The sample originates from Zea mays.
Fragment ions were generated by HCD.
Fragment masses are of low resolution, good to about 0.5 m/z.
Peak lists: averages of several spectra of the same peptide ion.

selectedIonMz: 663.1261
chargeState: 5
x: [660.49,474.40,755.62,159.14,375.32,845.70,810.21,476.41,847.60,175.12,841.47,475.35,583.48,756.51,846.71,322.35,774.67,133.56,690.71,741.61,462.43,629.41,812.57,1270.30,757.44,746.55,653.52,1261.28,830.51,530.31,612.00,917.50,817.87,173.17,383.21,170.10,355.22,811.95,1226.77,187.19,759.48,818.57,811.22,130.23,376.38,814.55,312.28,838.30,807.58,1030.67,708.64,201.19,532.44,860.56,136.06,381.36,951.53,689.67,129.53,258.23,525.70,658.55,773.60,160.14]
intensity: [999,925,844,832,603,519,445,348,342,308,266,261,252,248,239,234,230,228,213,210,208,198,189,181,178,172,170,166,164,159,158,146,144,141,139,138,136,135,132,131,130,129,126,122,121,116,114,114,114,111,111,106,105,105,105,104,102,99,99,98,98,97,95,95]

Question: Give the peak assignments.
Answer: 175.12 y1 +R; 375.32 y3 +TV; 474.40 y4 +V; 660.49 y5 +W; 773.60 y6 +L; 860.56 y7 +S; 774.67 y13++; 810.21 y14++ +A; 845.70 y15++ +A; 383.21 b4; 530.31 b5 +F; 629.41 b6 +V; 814.55 b8 +QG; 951.53 b9 +H; 476.41 b9++; 583.48 b11++ +VD; 612.00 b12++ +G; 755.62 b15++ +TGE; 811.95 b16++ +I; 847.60 b17++ +A; 1270.30 b25++; 746.55 b15-H2O++; 1261.28 b25-H2O++; 355.22 a4; 1226.77 b24++ or y11-H2O; 159.14 W immonium; 376.38 y3 isotope; 475.35 y4 isotope

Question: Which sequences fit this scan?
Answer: MGGHFVQGHVDGTGEIAAFRPDGDSLWVTVR (confident)